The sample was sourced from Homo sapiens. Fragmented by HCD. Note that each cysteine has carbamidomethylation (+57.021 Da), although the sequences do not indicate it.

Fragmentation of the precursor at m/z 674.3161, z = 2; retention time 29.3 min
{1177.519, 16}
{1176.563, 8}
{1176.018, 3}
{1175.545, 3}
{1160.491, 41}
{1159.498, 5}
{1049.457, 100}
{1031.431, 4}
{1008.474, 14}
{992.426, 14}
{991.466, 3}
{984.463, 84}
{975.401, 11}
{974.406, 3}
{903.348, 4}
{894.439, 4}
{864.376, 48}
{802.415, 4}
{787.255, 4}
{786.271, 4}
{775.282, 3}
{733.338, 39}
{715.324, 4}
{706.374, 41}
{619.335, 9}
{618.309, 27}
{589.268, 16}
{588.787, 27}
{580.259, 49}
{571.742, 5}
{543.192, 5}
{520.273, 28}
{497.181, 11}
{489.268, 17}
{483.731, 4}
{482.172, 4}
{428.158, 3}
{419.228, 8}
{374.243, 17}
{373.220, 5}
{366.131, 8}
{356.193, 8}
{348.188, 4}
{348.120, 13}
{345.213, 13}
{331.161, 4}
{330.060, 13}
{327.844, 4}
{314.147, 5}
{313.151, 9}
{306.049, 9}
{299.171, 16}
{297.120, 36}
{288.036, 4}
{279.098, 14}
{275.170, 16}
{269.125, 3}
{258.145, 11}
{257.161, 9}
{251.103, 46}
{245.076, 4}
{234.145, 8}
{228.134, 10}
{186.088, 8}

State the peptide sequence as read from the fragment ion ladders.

The uncharged mass of the precursor at m/z 674.3161 (2+) is 1346.618 Da.

The y ions, taken from the C-terminus, build up from water plus a proton (19.018):
y2 275.170: +256.152 = maybe K + Q; order not shown
y3 374.243: +99.073 = V
y4 489.268: +115.025 = D
y5 618.309: +129.041 = E
y6 733.338: +115.029 = D
y7 864.376: +131.038 = M
y8 992.426: +128.050 = Q
y9 1049.457: +57.031 = G
y10 1177.519: +128.062 = Q
The whole peptide (MH+) lies 170.11 above the last y ion, matching maybe A + V, or G + L/I; order not shown

b ladder, read from the N-terminal end, beginning with a proton (1.007):
b? 299.171: +298.164 = a gap that this step does not resolve
b? 356.193: +57.022 = G

From these steps alone: {170.11}QGQMDEDV{256.152}.

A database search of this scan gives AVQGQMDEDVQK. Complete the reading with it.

170.11 = AV (calculated 170.106)
256.152 = QK (calculated 256.154)
Whole peptide: calculated 1346.614 Da, measured 1346.618.

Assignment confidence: 99%
Peak annotations:
186.088	int. QG
228.134	int. VQ
245.076	int. DE
257.161	y2-H2O
258.145	y2-NH3
275.170	y2
299.171	b3
314.147	int. QGQ
356.193	b4
374.243	y3
489.268	y4
580.259	y10-H2O++
589.268	y10++
618.309	y5
715.324	y6-H2O
733.338	y6
864.376	y7
975.401	y8-NH3
992.426	y8
1031.431	y9-H2O
1049.457	y9
1159.498	y10-H2O
1160.491	y10-NH3
1177.519	y10